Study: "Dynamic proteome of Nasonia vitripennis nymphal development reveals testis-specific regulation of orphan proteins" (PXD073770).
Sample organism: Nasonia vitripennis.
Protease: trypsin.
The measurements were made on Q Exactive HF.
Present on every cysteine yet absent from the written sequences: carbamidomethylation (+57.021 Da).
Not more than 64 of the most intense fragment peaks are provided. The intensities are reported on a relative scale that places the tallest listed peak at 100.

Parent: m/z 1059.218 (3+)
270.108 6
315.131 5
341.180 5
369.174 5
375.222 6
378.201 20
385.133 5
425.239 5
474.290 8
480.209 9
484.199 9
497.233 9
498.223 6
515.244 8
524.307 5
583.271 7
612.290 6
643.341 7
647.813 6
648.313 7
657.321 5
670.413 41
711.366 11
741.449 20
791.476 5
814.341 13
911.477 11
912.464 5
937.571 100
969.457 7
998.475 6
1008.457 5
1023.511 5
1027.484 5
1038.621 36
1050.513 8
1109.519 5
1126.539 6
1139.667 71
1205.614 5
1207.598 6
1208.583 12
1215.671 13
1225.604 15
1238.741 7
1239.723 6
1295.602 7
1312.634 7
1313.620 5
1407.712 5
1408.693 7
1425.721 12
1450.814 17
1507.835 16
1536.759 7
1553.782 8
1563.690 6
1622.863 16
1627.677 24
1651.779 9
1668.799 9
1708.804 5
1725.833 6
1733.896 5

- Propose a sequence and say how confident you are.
  QGETVKPEEQVSLQDGPDVTTPVAPVVEVK
Match probability: 99%

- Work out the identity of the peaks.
  y(3): 375.22
y(4): 474.29
y(6): 670.41
y(7): 741.45
y(9): 937.57
y(10): 1038.62
y(11): 1139.67
y(12): 1238.74
y(14): 1450.81
y(15): 1507.84
y(16): 1622.86
b(3): 315.13
b(5): 515.24
b(6): 643.34
b(9): 998.48
b(10): 1126.54
b(11): 1225.60
b(12): 1312.63
b(13): 1425.72
b(14): 1553.78
b(15): 1668.80
b(16): 1725.83
b(18)++: 969.46
y(17)-NH3: 1733.90
b(5)-H2O: 497.23
b(5)-NH3: 498.22
b(10)-NH3: 1109.52
b(11)-H2O: 1207.60
b(11)-NH3: 1208.58
b(12)-NH3: 1295.60
b(12)-H2O++: 647.81
b(12)-NH3++: 648.31
b(13)-H2O: 1407.71
b(13)-NH3: 1408.69
b(14)-NH3: 1536.76
b(15)-NH3: 1651.78
b(16)-NH3: 1708.80
int DGP: 270.11
int GPDV: 369.17
int DGPD: 385.13
int PVVE: 425.24
int PVVEV: 524.31
int PEEQV: 583.27

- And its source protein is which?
  Kinesin-like protein (A0A7M7QYI9), residues 382 to 411 (shared; other genes: 2).

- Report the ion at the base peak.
  The peak at m/z 937.571 comes from y(9), that is, the last 9 residues (PVAPVVEVK), charge 1+.

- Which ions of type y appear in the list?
  y3, y4, y6, y7, y9, y10, y11, y12, y14, y15 and y16.

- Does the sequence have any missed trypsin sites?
  None.